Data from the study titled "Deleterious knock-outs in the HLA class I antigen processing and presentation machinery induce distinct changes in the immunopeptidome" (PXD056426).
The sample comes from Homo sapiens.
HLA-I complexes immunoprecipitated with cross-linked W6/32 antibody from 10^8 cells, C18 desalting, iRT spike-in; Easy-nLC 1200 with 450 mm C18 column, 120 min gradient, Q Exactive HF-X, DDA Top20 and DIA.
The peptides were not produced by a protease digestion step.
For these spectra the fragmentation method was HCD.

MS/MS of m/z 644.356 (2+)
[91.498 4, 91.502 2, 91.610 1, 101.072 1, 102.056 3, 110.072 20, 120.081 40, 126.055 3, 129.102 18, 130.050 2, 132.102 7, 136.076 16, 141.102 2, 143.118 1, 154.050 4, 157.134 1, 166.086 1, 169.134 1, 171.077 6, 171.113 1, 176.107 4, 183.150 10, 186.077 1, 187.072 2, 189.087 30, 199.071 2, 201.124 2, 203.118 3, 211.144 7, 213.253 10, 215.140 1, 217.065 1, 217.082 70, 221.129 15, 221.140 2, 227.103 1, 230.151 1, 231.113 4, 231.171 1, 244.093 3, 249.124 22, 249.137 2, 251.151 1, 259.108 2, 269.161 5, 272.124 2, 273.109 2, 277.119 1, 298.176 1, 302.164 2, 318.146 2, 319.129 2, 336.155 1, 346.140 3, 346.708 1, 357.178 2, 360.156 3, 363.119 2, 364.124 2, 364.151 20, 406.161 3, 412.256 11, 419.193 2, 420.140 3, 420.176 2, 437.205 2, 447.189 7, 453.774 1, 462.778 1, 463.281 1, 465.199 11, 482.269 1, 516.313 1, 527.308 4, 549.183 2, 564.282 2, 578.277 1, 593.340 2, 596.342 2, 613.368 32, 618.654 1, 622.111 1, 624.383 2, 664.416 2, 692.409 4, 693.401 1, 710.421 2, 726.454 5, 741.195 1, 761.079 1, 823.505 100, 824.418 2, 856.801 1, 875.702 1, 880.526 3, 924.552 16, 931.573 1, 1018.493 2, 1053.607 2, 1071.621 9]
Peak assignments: y1 (132.102), y2 (231.171), y4 (516.313), y5 (613.368), y6 (726.454), y7 (823.505), y7++ (412.256), y8 (924.552), y8++ (462.778), y9 (1071.621), b2 (217.082), b3 (364.151), b4 (465.199), y5-NH3 (596.342), y8-H2O++ (453.774), y9-H2O (1053.607), y9-H2O++ (527.308), b2-H2O (199.071), b3-H2O (346.140), b4-H2O (447.189), a2 (189.087), a3 (336.155), a4 (437.205), internal PL-CO (183.150), internal PL (211.144), internal FT-CO (221.129), internal FT-H2O (231.113), internal FT (249.124), internal EF-H2O (259.108), internal EF (277.119), internal PREV (482.269), internal PLPRE (593.340), internal PLPREV (692.409), immonium E (102.056), immonium F (120.081), y8++ 13C (463.281)
Candidates:
  SEFTPLPREVL | near certain, 99%
Molecular formula: C59H94N14O18
Theoretical neutral mass: 1286.6871 Da
Explained intensity: 71%
From protein: Mitochondrial outer membrane protein SLC25A46 (SLC25A46, Q96AG3)
Protein positions: 181-191
Organism: Homo sapiens
Neutral mass: 1286.697 Da